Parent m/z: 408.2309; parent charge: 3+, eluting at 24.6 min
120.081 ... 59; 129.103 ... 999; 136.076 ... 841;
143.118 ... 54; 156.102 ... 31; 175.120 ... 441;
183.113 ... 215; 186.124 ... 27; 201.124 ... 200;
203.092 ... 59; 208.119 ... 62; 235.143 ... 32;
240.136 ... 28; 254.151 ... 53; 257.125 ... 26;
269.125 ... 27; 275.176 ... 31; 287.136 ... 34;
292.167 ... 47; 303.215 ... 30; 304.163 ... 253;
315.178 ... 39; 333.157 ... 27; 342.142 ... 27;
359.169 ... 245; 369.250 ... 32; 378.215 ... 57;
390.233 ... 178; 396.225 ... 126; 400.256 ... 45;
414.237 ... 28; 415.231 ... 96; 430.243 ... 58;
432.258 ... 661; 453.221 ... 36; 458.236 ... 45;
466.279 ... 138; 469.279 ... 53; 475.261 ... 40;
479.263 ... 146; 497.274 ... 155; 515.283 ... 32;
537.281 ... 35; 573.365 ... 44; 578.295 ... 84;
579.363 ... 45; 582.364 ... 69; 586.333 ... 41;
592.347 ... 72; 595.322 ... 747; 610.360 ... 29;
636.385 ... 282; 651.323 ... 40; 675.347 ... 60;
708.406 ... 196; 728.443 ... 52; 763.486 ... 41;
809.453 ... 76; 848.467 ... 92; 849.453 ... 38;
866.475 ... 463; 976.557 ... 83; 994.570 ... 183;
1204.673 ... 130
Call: EVKGTLYKER (confidence 99%)
Modified residues: none
Precursor error: -0.7 ppm
Share of listed intensity explained: 56%
Backbone bonds with an ion: 8 of 9
Source protein: Nuclear autoantigen Sp-100 (SP100, P23497)
Location: 611-620
Protein's organism: Homo sapiens
Precursor neutral mass: 1221.671 Da
Order not shown by the fragments: E1-V2
Interpreted peaks:
120.081 ... 59 [none]; 129.103 ... 999 [none]; 136.076 ... 841 [imm(Y)];
143.118 ... 54 [none]; 156.102 ... 31 [none]; 175.120 ... 441 [y1];
183.113 ... 215 [none]; 186.124 ... 27 [internal-KG]; 201.124 ... 200 [a2];
203.092 ... 59 [none]; 208.119 ... 62 [y3-NH3++]; 235.143 ... 32 [none];
240.136 ... 28 [none]; 254.151 ... 53 [none]; 257.125 ... 26 [none];
269.125 ... 27 [none]; 275.176 ... 31 [none]; 287.136 ... 34 [y2-NH3];
292.167 ... 47 [internal-YK]; 303.215 ... 30 [none]; 304.163 ... 253 [y2];
315.178 ... 39 [none]; 333.157 ... 27 [none]; 342.142 ... 27 [none];
359.169 ... 245 [none]; 369.250 ... 32 [none]; 378.215 ... 57 [none];
390.233 ... 178 [none]; 396.225 ... 126 [none]; 400.256 ... 45 [internal-KGTL];
414.237 ... 28 [b4]; 415.231 ... 96 [y3-NH3]; 430.243 ... 58 [none];
432.258 ... 661 [y3]; 453.221 ... 36 [none]; 458.236 ... 45 [none];
466.279 ... 138 [none]; 469.279 ... 53 [none]; 475.261 ... 40 [none];
479.263 ... 146 [none]; 497.274 ... 155 [b5-H2O]; 515.283 ... 32 [b5];
537.281 ... 35 [none]; 573.365 ... 44 [none]; 578.295 ... 84 [y4-NH3];
579.363 ... 45 [none]; 582.364 ... 69 [none]; 586.333 ... 41 [none];
592.347 ... 72 [none]; 595.322 ... 747 [y4]; 610.360 ... 29 [b6-H2O];
636.385 ... 282 [none]; 651.323 ... 40 [none]; 675.347 ... 60 [none];
708.406 ... 196 [y5]; 728.443 ... 52 [none]; 763.486 ... 41 [none];
809.453 ... 76 [y6]; 848.467 ... 92 [y7-H2O]; 849.453 ... 38 [y7-NH3];
866.475 ... 463 [y7]; 976.557 ... 83 [y8-H2O]; 994.570 ... 183 [y8];
1204.673 ... 130 [none]

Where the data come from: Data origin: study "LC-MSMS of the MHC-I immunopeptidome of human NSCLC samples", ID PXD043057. Biological source: Homo sapiens. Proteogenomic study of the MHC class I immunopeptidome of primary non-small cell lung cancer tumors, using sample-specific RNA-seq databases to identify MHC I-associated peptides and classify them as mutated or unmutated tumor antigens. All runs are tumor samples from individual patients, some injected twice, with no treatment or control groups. Sample details: material: lung tumor tissue; clinical group: non-small cell lung carcinoma; extract: MHC class I immunoprecipitation (W6/32), eluted peptides. These are peptides measured without any protease digest. MS used: orbitrap.